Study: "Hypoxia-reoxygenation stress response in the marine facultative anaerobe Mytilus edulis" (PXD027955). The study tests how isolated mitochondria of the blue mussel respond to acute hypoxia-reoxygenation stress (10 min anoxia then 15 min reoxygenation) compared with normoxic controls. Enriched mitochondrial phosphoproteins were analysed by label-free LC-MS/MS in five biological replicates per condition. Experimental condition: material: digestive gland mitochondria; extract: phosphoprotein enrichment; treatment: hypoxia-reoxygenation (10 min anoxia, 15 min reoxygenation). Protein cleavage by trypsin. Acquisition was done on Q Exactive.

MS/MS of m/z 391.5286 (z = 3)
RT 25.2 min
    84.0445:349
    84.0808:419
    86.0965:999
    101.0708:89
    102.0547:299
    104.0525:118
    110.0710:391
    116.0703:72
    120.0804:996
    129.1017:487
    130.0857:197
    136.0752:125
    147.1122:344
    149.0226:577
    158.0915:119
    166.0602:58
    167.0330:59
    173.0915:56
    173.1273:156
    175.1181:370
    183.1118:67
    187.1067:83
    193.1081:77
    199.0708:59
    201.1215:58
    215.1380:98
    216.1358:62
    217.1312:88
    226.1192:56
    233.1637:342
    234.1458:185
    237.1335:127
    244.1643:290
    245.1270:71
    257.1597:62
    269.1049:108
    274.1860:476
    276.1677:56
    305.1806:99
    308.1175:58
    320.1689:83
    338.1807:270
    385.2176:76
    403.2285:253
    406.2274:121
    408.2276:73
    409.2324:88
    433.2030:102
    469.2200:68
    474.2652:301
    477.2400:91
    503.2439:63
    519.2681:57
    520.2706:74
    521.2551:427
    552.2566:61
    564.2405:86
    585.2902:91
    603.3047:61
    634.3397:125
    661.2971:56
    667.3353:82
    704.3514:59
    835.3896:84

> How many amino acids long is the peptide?
10 residues long.

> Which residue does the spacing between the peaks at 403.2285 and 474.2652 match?
Observed 71.0367, residue mass 71.0371, matched to alanine (A).

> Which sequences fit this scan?
TVHMTEAEVR (prob. 99%)

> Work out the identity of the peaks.
y1 = 175.1181; y2 = 274.1860; y3 = 403.2285; y4 = 474.2652; y5 = 603.3047; y6 = 704.3514; y7 = 835.3896; b2 = 201.1215; b3 = 338.1807; b4 = 469.2200; y1-17 = 158.0915; y2-17 = 257.1597; y3-18 = 385.2176; y5-18 = 585.2902; b2-18 = 183.1118; b3-18 = 320.1689; b5-18 = 552.2566; a2 = 173.1273; imm(E-18) = 84.0445; imm(E) = 102.0547; imm(M) = 104.0525; imm(H) = 110.0710

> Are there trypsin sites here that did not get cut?
None.